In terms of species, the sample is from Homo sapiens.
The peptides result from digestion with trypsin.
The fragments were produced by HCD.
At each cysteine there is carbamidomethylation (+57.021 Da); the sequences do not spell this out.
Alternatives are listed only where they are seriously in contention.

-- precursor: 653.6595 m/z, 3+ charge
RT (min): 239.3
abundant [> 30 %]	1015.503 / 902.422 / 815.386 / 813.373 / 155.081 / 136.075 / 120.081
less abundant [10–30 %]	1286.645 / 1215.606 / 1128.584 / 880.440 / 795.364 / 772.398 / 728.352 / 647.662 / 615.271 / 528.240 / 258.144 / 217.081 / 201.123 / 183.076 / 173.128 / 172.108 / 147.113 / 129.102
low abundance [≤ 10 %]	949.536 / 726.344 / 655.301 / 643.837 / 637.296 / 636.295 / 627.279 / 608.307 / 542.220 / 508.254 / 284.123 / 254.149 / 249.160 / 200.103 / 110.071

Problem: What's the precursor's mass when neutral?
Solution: By the relation M = (m/z − 1.00728) × 3, M is 1957.957 Da.

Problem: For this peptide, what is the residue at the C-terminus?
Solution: K, lysine.

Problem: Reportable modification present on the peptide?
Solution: Modifications to report: none.

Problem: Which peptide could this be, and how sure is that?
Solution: QATDGSLASILSSLSHDEK
Match confidence: 99%
Runners-up: none

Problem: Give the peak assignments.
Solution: 147.113 y1, 528.240 y4, 615.271 y5, 728.352 y6, 815.386 y7, 902.422 y8, 1015.503 y9, 508.254 y9^2, 1128.584 y10, 1215.606 y11, 608.307 y11^2, 1286.645 y12, 643.837 y12^2, 772.398 y15^2, 880.440 y17^2, 200.103 b2, 129.102 y1-18, 258.144 y2-18, 183.076 b2-17, 284.123 b3-17, 542.220 b6-18, 655.301 b7-18, 726.344 b8-18, 813.373 b9-18, 172.108 a2, 647.662 parent-18^3, 173.128 int. SL-28, 201.123 int. SL, 217.081 int. TD, 110.071 imm H

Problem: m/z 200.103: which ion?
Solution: m/z 200.103, ion b2, the first 2 residues (QA), charge 1+.

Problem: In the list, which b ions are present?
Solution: b2.

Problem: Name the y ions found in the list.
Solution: y1, y4, y5, y6, y7, y8, y9, y10, y11, y12, y15 and y17.